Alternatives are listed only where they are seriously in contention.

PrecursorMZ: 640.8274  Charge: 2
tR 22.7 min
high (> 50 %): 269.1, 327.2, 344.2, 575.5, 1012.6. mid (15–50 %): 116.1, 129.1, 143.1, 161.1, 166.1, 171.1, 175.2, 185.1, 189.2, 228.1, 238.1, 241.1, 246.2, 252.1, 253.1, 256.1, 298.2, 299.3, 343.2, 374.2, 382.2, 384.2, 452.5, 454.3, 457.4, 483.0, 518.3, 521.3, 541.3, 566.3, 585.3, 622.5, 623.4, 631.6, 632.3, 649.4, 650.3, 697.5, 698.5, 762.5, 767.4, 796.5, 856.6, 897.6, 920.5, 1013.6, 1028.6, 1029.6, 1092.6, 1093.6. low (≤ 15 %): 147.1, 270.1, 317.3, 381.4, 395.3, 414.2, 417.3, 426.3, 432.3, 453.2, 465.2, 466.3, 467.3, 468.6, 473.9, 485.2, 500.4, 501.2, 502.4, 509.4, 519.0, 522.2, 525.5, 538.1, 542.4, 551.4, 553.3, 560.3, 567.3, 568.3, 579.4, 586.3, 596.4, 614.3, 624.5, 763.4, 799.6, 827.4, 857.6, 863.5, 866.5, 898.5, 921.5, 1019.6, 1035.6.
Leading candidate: MHDTVGVSHAVK, confident, 99%
Modifications: none; Formula: C54H89N17O17S; Theoretical neutral mass: 1279.6343 Da; Matched intensity: 31%; Cleavages seen: 10 of 11; From protein: Uncharacterized protein (Tb11.01.6320, Q381W5); Position in protein: 383-394; Organism: Trypanosoma brucei; Order not fixed by the main ion series: G6-V7
Annotated peaks: 129.1 is y_1-H2O | 147.1 is y_1 | 241.1 is a_2 | 246.2 is y_2 | 269.1 is b_2 | 317.3 is y_3 | 384.2 is b_3 | 454.3 is y_4 | 467.3 is b_4-H2O | 483.0 is b_9 2+ | 485.2 is b_4 | 541.3 is y_5 | 566.3 is b_5-H2O | 567.3 is b_5-H2O iso1 | 575.5 is y_11 2+ | 623.4 is y_6-NH3 or b_6-H2O | 697.5 is y_7 | 796.5 is y_8 | 827.4 is b_8 | 897.6 is y_9 | 898.5 is y_9 iso1 | 1012.6 is y_10 | 1013.6 is y_10 iso1 | 1035.6 is b_10

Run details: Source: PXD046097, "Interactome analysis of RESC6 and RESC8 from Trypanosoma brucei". In terms of species, the sample is from Trypanosoma brucei. The sample: strain: procyclic form 29-13; material: mitochondrial extract; extract: streptavidin pulldown of biotinylated proteins; genotype: RESC8-TurboID, RESC14 RNAi. The digesting enzyme was trypsin. Tandem mass spectra were obtained on Orbitrap Fusion Lumos by means of HCD fragmentation. Expect fragment mass errors of up to 0.5 m/z.